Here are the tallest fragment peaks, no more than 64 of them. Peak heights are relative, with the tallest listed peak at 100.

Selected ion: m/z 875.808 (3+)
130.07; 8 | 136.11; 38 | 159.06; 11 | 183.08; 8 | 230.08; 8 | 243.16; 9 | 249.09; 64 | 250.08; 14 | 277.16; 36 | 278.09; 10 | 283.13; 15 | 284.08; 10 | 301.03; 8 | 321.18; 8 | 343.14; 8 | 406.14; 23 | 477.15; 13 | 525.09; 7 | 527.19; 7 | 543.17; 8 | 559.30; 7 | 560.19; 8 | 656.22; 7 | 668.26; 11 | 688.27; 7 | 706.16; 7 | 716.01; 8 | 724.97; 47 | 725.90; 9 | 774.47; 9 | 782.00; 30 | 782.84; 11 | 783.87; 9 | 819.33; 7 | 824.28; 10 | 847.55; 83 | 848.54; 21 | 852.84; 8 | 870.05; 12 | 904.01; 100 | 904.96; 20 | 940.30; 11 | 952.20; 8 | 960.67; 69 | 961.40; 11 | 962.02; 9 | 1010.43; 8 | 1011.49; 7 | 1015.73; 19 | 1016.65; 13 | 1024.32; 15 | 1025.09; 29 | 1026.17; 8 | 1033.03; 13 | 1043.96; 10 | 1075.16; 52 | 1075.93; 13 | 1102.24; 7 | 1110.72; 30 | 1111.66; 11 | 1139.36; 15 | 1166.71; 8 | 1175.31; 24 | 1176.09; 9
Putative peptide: YLEATQLIMNPIVESVRPLHSSK [almost certain]
PTMs: none
Elemental formula: C117H193N31O35S
Intensity explained: 66%
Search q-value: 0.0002
Protein: THO complex subunit 2 (tho2, E2QCS8)
Protein positions: 914-936
Residues the ladder does not order: Y1-L2, P11-V13, S15-V16, P18-H20, S21-K23
Peak labels:
130.07; 8 "y1-NH3" | 136.11; 38 "imm. Y" | 159.06; 11 "unknown" | 183.08; 8 "unknown" | 230.08; 8 "unknown" | 243.16; 9 "unknown" | 249.09; 64 "a2" | 250.08; 14 "unknown" | 277.16; 36 "b2" | 278.09; 10 "unknown" | 283.13; 15 "unknown" | 284.08; 10 "unknown" | 301.03; 8 "unknown" | 321.18; 8 "y3" | 343.14; 8 "unknown" | 406.14; 23 "b3" | 477.15; 13 "b4" | 525.09; 7 "unknown" | 527.19; 7 "unknown" | 543.17; 8 "unknown" | 559.30; 7 "unknown" | 560.19; 8 "b5-H2O" | 656.22; 7 "unknown" | 668.26; 11 "y6" | 688.27; 7 "b6-H2O" | 706.16; 7 "b6" | 716.01; 8 "y13-H2O 2+" | 724.97; 47 "y13 2+" | 725.90; 9 "unknown" | 774.47; 9 "unknown" | 782.00; 30 "y14 2+" | 782.84; 11 "unknown" | 783.87; 9 "unknown" | 819.33; 7 "b7" | 824.28; 10 "y7" | 847.55; 83 "y15 2+" | 848.54; 21 "unknown" | 852.84; 8 "unknown" | 870.05; 12 "p-H2O 3+" | 904.01; 100 "y16 2+" | 904.96; 20 "unknown" | 940.30; 11 "unknown" | 952.20; 8 "unknown" | 960.67; 69 "y17 2+" | 961.40; 11 "unknown" | 962.02; 9 "unknown" | 1010.43; 8 "y9" | 1011.49; 7 "unknown" | 1015.73; 19 "y18-H2O 2+" | 1016.65; 13 "unknown" | 1024.32; 15 "y18 2+" | 1025.09; 29 "unknown" | 1026.17; 8 "unknown" | 1033.03; 13 "unknown" | 1043.96; 10 "unknown" | 1075.16; 52 "y19 2+" | 1075.93; 13 "unknown" | 1102.24; 7 "unknown" | 1110.72; 30 "y20 2+" | 1111.66; 11 "unknown" | 1139.36; 15 "y10" | 1166.71; 8 "unknown" | 1175.31; 24 "y21 2+" | 1176.09; 9 "unknown"

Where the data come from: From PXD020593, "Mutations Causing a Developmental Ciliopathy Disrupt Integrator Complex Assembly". Species in the dataset: Drosophila melanogaster and Homo sapiens. Enzymatic digestion was performed using trypsin. Data were collected on Orbitrap Fusion. Fragment m/z values are accurate only to about 0.5.